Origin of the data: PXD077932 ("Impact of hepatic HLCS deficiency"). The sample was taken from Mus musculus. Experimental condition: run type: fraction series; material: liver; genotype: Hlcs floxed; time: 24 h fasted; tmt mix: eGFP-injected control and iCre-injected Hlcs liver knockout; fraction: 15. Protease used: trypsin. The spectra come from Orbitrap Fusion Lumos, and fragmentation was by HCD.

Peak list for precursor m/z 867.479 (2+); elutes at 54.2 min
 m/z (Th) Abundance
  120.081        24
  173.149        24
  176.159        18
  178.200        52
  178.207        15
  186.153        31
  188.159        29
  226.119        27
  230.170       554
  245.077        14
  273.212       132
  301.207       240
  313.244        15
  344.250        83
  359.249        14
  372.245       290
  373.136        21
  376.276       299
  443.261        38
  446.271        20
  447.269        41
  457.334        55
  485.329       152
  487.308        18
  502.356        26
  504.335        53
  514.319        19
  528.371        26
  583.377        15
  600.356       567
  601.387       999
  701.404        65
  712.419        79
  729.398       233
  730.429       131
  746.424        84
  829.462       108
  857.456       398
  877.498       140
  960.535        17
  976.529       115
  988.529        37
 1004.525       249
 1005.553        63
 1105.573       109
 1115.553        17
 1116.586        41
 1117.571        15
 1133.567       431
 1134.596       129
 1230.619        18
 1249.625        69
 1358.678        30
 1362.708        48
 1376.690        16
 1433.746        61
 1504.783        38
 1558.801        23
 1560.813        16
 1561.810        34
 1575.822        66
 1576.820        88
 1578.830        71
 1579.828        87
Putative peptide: (+229.16)-AALDEQFEPQK(+229.16)
Reliability: very high, 99%
Theoretical neutral mass: 1732.9401 Da | Matched intensity: 87% | Backbone bonds with an ion: 10 of 10 | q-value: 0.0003 | Taxon: Mus musculus
Ions assigned: 120.08 = imm. F, 226.12 = PQ internal, 230.17 = whole tag, 245.08 = DE internal, 273.21 = a1, 301.21 = b1, 344.25 = a2, 359.25 = y1-NH3, 372.25 = b2, 373.14 = DEQ internal, 376.28 = y1, 457.33 = a3, 485.33 = b3, 487.31 = y2-NH3, 504.34 = y2, 583.38 = y3-H2O, 600.36 = b4, 601.39 = y3, 701.40 = a5, 712.42 = y4-H2O, 729.40 = b5, 730.43 = y4, 829.46 = a6, 857.46 = b6, 877.50 = y5, 976.53 = a7, 988.53 = y6-NH3, 1004.53 = b7, 1005.55 = y6, 1105.57 = a8, 1115.55 = b8-H2O, 1116.59 = y7-H2O, 1117.57 = y7-NH3, 1133.57 = b8, 1134.60 = y7, 1230.62 = b9, 1249.63 = y8, 1358.68 = b10, 1362.71 = y9, 1433.75 = y10